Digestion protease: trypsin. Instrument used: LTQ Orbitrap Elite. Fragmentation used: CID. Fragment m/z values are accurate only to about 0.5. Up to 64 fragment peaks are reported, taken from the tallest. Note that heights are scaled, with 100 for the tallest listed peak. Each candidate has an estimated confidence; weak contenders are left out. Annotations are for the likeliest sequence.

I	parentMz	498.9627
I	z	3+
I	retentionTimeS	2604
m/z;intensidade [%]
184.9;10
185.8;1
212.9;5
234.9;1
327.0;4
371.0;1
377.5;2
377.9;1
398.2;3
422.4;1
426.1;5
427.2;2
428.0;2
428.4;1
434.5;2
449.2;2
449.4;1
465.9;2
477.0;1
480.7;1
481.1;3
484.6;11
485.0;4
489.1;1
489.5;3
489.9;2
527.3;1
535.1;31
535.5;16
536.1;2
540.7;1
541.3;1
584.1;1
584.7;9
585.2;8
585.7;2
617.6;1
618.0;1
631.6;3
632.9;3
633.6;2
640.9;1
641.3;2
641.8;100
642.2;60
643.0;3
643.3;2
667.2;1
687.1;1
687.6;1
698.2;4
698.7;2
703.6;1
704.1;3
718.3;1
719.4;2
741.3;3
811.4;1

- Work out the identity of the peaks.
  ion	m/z
y12²⁺	641.8
y10²⁺	535.1
y9²⁺	484.6
a2	184.9
y11²⁺	584.7
b2	212.9
b3	327.0
y13²⁺	698.2
y7	741.3
y8²⁺	449.2
b7²⁺	377.5

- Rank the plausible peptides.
  VINVTARPEVLAGR (prob. 0.99)

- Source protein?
  Ribose 1,5-bisphosphate phosphokinase PhnN (phnN, A0A154IFF5, Rhizobium leguminosarum), residues 128 to 141; number of other genes with the same peptide: 1.

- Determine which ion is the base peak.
  The peak at m/z 641.8 comes from y12²⁺, that is, the last 12 residues (NVTARPEVLAGR), charge 2+.

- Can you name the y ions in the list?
  y7, y8, y9, y10, y11, y12 and y13.

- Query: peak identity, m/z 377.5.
  Peak at m/z 377.5, assigned b7²⁺: the first 7 residues (VINVTAR), charge 2+.